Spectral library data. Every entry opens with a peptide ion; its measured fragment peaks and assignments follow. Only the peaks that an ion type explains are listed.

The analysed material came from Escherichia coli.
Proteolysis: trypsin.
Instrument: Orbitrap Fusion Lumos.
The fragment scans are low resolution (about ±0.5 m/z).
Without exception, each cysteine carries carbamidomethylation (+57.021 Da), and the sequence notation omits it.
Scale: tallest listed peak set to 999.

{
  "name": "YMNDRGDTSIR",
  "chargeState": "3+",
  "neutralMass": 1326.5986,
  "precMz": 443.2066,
  "data": [[136.1, 999, "immonium Y"], [157.2, 58, "y1-18"], [158.1, 108, "y1-17"], [175.1, 413, "y1"], [267.1, 113, "a2"], [271.2, 65, "y2-17"], [288.2, 93, "y2"], [357.2, 80, "y3-18"], [375.3, 67, "y3"], [402.7, 180, "y7(2+)"], [460.2, 58, "y8(2+)"], [476.3, 261, "y4"], [517.2, 195, "y9(2+)"], [582.7, 267, "y10(2+)"], [648.2, 112, "y6"]]
}
Confidence in the match: 99%

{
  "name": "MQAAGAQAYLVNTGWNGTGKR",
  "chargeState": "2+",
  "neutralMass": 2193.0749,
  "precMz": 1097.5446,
  "data": [[159.0, 136, "immonium W"], [175.1, 471, "y1"], [243.1, 427, "b2-17"], [260.0, 999, "b2"], [286.1, 250, "y2-17"], [303.2, 145, "y2"], [331.1, 775, "b3"], [343.1, 208, "y3-17"], [360.2, 183, "y3"], [402.2, 160, "b4"], [442.1, 221, "b5-17"], [444.2, 149, "y4-17"], [459.1, 316, "b5"], [501.2, 150, "y5-17"], [518.3, 329, "y5"], [530.1, 282, "b6"], [615.2, 280, "y6-17"], [632.3, 189, "y6"], [818.4, 146, "y7"], [875.3, 255, "b9-17 or y8"], [976.5, 409, "y9"], [1073.4, 356, "y10-17"], [1090.5, 464, "y10"], [1189.6, 896, "y11"], [1302.6, 579, "y12"], [1303.6, 412, "y12 iso1"], [1465.7, 394, "y13"], [1466.7, 438, "y13 iso1"], [1519.8, 141, "y14-17"], [1536.7, 448, "y14"], [1537.7, 504, "y14 iso1"], [1647.7, 138, "y15-17"], [1648.8, 192, "a16"], [1664.8, 296, "y15"]]
}
Confidence in the match: 99%